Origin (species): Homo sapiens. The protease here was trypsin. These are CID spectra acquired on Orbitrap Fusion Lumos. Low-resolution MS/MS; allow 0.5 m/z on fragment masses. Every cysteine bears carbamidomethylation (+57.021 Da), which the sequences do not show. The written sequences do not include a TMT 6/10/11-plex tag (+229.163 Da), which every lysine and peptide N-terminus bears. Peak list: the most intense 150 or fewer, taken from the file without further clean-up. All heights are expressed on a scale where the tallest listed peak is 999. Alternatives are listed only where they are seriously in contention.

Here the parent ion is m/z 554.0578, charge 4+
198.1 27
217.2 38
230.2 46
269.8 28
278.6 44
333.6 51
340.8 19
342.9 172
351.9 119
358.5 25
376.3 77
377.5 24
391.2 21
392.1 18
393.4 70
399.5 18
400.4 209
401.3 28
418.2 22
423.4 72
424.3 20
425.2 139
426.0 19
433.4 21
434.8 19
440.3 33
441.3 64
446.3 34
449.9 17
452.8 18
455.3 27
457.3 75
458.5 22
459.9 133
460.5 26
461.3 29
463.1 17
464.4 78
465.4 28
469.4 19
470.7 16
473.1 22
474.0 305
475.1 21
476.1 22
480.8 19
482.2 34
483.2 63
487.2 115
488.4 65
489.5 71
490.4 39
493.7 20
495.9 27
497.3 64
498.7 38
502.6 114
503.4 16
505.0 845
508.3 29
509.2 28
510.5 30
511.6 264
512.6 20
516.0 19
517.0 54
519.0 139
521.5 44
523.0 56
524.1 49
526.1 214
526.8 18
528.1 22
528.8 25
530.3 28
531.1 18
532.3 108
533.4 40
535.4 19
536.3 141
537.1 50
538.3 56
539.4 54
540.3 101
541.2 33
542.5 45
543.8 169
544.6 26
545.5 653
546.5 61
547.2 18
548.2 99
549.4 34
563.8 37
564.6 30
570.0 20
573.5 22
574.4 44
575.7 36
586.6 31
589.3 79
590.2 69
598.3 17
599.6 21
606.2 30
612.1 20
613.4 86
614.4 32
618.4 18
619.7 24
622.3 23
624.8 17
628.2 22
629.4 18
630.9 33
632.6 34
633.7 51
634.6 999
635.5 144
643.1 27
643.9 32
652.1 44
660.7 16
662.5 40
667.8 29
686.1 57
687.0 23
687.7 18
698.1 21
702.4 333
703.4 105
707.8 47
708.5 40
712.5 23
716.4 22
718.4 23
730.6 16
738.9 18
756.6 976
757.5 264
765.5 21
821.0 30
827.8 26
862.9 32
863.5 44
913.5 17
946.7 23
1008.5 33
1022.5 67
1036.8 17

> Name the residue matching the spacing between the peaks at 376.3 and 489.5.
Peak-to-peak difference 113.2; matches leucine or isoleucine (L/I), residue mass 113.1.

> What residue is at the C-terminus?
It is lysine (K).

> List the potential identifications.
GISSQPFPELHCAALK
Posterior probability: 99%
Runners-up: none in contention

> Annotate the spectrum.
- b(5)^2, 351.9
- y(1), 376.3
- y(1) 13C, 377.5
- b(2), 400.4
- b(2) 13C, 401.3
- b(7)^2, 474.0
- b(3), 487.2
- y(2), 489.5
- y(11)^3, 505.0
- b(4), 574.4
- y(4)-H2O, 613.4
- y(9)^2, 634.6
- b(5), 702.4
- b(5) 13C, 703.4
- y(11)^2, 756.6

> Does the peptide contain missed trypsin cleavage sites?
No missed sites.

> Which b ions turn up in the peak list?
b2, b3, b4, b5 and b7.

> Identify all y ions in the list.
y1, y2, y9 and y11.